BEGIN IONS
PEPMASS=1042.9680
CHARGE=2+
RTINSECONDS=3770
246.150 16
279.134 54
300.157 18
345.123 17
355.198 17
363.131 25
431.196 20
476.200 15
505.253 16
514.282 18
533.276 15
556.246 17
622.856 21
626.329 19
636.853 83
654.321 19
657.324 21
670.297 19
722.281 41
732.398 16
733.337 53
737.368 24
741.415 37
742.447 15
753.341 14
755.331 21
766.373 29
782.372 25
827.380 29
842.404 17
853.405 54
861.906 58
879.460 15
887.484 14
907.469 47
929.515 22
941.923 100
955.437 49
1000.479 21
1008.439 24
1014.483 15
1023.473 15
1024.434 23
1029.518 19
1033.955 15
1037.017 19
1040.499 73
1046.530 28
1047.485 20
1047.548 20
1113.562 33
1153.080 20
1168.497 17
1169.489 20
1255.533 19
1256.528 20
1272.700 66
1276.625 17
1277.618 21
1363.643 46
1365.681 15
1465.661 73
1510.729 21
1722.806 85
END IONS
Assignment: TTC[Carbamidomethyl]PDFSYFLSEEYVAR [0.99]
Chemical formula: C94H133N21O31S; Theoretical neutral mass: 2083.9197 Da; Precursor error: +0.8 ppm; Matched intensity: 30%
Peak identities: 766.373 y6, 853.405 y7 +S, 1113.562 y9 +FL, 1276.625 y10 +Y, 1363.643 y11 +S, 1510.729 y12 +F, 1722.806 y14 +PD, 861.906 y14^2, 941.923 y15^2 +C[Carbamidomethyl], 363.131 b3 +TTC[Carbamidomethyl], 722.281 b6 +PDF, 345.123 b3-H2O, 1033.955 prec-H2O^2, 1277.618 y10 M+1

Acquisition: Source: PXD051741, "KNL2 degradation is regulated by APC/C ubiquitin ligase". The biological source of the sample is Arabidopsis thaliana. Digestion was done with trypsin. Instrument of acquisition: maXis.